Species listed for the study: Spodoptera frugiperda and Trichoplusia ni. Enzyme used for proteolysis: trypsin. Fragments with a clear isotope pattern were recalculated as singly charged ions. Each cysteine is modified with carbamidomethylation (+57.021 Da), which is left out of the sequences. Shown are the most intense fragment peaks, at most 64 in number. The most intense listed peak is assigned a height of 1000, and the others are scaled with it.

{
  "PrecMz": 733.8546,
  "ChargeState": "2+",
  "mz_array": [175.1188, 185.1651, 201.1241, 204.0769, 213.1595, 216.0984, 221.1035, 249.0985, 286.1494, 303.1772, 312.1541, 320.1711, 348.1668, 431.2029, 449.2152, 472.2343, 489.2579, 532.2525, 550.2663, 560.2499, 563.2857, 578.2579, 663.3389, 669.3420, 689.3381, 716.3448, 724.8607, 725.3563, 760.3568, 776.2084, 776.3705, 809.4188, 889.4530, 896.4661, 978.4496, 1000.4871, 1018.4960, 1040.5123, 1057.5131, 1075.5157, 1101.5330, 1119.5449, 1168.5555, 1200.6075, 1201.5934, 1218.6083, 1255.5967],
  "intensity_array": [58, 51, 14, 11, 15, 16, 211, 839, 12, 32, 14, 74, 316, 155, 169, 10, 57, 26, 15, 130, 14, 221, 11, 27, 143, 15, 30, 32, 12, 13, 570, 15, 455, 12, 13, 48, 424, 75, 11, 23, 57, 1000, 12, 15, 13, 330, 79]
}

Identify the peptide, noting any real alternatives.
(-17.03)-QHVTEISEAWQR (99%)

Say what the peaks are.
y9 = 1119.54 | b2 = 249.10 | y6 = 776.37 | y7 = 889.45 | y8 = 1018.50 | y10 = 1218.61 | b3 = 348.17 | b5 = 578.26 | a2 = 221.10 | b4 = 449.22 | b4-H2O = 431.20 | y5 = 689.34 | b5-H2O = 560.25 | a3 = 320.17 | y1 = 175.12 | y9-H2O = 1101.53 | y3 = 489.26 | y8-H2O = 1000.49 | y2 = 303.18 | a5 = 550.27 | y10-H2O = 1200.61 | VT internal = 201.12 | b9 = 978.45 | y10-NH3 = 1201.59 | y2-NH3 = 286.15 | b7-H2O = 760.36 | y3-NH3 = 472.23

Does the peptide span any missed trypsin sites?
None were missed.

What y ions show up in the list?
y1, y2, y3, y5, y6, y7, y8, y9 and y10.